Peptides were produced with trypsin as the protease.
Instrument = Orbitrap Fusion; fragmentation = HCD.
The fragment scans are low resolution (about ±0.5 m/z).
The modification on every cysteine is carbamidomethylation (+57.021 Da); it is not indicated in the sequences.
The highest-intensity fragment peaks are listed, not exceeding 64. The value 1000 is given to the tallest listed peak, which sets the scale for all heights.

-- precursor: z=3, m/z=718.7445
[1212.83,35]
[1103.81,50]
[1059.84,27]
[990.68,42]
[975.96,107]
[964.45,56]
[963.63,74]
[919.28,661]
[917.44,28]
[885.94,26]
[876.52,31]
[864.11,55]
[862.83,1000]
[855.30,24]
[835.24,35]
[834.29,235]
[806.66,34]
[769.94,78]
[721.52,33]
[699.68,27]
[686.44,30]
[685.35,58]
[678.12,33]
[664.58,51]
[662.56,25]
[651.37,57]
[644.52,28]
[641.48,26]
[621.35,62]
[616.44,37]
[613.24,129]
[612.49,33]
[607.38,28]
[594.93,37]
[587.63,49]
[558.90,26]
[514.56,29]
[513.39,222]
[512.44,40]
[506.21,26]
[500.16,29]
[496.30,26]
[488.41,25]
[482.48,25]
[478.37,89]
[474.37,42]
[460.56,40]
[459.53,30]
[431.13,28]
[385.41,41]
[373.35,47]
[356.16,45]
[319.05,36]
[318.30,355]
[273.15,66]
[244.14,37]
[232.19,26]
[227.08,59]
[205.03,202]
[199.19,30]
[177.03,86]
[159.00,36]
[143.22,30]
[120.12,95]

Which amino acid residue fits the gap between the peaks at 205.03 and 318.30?
A residue mass of 113.08, that of leucine or isoleucine (L/I), matches the observed gap of 113.27.

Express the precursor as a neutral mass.
Take the m/z, subtract 1.00728, multiply what remains by 3, and you get 2153.212 Da.

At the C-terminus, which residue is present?
K = lysine.

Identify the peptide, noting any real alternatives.
  GFILGGAVAHQLSSGFVPIRK (prob. 0.99)

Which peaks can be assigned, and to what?
- immonium F, 120.12
- a2, 177.03
- b2, 205.03
- b3, 318.30
- b5, 488.41
- y4, 513.39
- y4 M+1, 514.56
- y5, 612.49
- y18^3, 613.24
- y16^2, 834.29
- y17^2, 862.83
- y18^2, 919.28
- y19^2, 975.96
- y9, 990.68
- y10, 1103.81

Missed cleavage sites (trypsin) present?
Cleavage was missed after R20, for a total of 1.

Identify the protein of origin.
Adenine phosphoribosyltransferase (apt, A9W0A8), residues 65 to 85.

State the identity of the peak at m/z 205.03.
You are looking at b2 at m/z 205.03, which corresponds to the first 2 residues (GF), charge 1+.

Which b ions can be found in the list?
b2, b3 and b5.